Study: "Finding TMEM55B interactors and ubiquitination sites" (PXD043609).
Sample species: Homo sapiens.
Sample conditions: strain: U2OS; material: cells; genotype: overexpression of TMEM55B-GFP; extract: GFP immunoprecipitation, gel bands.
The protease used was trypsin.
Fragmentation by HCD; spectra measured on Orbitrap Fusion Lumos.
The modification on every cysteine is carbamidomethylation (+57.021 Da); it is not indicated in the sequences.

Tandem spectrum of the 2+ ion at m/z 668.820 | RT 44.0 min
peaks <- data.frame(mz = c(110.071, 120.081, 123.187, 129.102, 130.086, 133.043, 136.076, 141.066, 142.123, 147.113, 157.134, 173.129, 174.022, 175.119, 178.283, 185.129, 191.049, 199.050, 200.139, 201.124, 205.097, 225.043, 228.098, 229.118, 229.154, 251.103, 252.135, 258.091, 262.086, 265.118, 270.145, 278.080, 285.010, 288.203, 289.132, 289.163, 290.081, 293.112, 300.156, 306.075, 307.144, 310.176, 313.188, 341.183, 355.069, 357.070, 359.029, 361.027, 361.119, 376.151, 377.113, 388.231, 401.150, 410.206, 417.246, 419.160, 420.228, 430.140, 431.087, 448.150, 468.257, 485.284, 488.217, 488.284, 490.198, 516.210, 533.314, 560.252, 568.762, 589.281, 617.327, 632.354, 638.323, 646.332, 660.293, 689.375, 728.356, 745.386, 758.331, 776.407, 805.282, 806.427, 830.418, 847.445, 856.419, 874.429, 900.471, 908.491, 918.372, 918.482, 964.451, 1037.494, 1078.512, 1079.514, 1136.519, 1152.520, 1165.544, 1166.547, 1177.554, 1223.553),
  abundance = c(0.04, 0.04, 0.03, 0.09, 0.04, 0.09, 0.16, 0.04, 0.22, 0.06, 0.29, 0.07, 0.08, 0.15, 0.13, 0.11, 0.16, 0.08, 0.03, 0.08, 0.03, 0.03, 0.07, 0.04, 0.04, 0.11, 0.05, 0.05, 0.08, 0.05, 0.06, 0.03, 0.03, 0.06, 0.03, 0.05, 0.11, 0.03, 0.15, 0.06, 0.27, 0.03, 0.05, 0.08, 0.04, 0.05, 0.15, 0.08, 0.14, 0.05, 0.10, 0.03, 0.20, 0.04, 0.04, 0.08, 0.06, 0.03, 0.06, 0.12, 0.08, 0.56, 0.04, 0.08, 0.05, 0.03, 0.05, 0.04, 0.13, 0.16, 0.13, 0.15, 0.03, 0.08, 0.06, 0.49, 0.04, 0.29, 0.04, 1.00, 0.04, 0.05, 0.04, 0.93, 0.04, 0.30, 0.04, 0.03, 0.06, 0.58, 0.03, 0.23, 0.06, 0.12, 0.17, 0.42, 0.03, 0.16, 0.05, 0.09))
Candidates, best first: {"ALDYEQEAELR": 0.99}
Mods: none
Molecular formula: C57H89N15O22
Explained intensity: 21%
Bond coverage: 9 of 10
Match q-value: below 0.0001
From protein: Protocadherin beta-14 (PCDHB14, Q9Y5E9)
Position in protein: 199-209
Species: Homo sapiens
Precursor neutral mass: 1335.625 Da
Order not fixed by the main ion series: A1-L2
Peak identities: y1+ 175.119, y2+ 288.203, y3+ 417.246, y4+ 488.284, y5+ 617.327, y6+ 745.386, y7+ 874.429, y8+ 1037.494, y9+ 1152.520, b2+ 185.129, b3+ 300.156, y6-NH3+ 728.356, y7-H2O+ 856.419, a2+ 157.134, imm Y 136.076